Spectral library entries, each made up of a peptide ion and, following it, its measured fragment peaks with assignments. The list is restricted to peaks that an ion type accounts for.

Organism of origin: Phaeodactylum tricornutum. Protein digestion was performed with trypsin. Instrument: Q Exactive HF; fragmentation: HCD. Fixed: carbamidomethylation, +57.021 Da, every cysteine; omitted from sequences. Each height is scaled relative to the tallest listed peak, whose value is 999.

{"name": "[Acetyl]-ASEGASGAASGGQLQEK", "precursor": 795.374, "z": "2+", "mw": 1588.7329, "mz_values": [101.071,102.055,129.102,130.086,147.113,183.076,199.071,200.103,201.087,216.099,217.082,242.149,256.093,258.145,274.103,276.154,312.119,330.130,345.140,369.140,386.203,387.148,404.217,458.186,517.297,527.210,584.231,702.377,759.397,846.429,917.466,988.501,1045.532,1132.562], "intensity_values": [112,145,220,90,169,408,193,999,124,153,128,82,93,139,376,92,279,311,98,145,135,841,171,307,201,93,152,130,268,318,320,177,267,325], "annotation": ["immonium Q","immonium E","y_1-H2O","y_1-NH3","y_1","b_2-H2O","int. SE-H2O","int. GAA","b_2","int. GAS","int. SE","int. QL","int. SEG-H2O","y_2-H2O","int. SEG","y_2","b_3-H2O","b_3","int. SEGA","b_4-H2O","y_3-H2O","b_4","y_3","b_5","y_4","b_6-H2O","b_7-H2O","y_6","y_7","y_8","y_9","y_10","y_11","y_12"]}
How sure: 99%

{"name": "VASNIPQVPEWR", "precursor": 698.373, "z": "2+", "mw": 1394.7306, "mz_values": [102.055,143.118,159.091,171.113,175.119,240.134,258.143,361.197,587.290,911.476], "intensity_values": [503,172,87,294,469,221,295,172,225,999], "annotation": ["immonium E","a_2","immonium W","b_2","y_1","b_3-H2O","b_3","y_2","y_4","y_7"]}
How sure: 99%